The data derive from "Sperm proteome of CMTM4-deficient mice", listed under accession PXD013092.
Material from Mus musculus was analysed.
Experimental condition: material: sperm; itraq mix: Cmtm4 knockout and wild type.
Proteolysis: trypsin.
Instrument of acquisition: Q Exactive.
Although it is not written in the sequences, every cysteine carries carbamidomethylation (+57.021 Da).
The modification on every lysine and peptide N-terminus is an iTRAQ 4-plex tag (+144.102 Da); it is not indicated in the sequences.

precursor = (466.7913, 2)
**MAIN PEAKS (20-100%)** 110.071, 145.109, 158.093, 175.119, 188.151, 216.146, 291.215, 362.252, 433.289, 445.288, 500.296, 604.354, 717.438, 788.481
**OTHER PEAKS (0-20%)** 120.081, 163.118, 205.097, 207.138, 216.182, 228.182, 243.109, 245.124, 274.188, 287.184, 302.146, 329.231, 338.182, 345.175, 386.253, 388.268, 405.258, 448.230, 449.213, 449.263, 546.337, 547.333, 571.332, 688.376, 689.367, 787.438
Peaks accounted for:
ion	m/z
whole tag	145.11
a1	188.15
b1	216.15
GNA internal	243.11
y1-NH3	274.19
y1	291.22
b2	329.23
y2	362.25
b3	386.25
y3	433.29
b4	500.30
y4	547.33
b5	571.33
y5	604.35
y6	717.44
Peptide matches:
1. AIGNAAK (almost certain, 99%)
Mods: only the fixed ones
Theoretical neutral mass: 931.5695 Da
Error: -1.5 ppm
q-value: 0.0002
Protein's organism: Mus musculus
Stretches of unproven order: none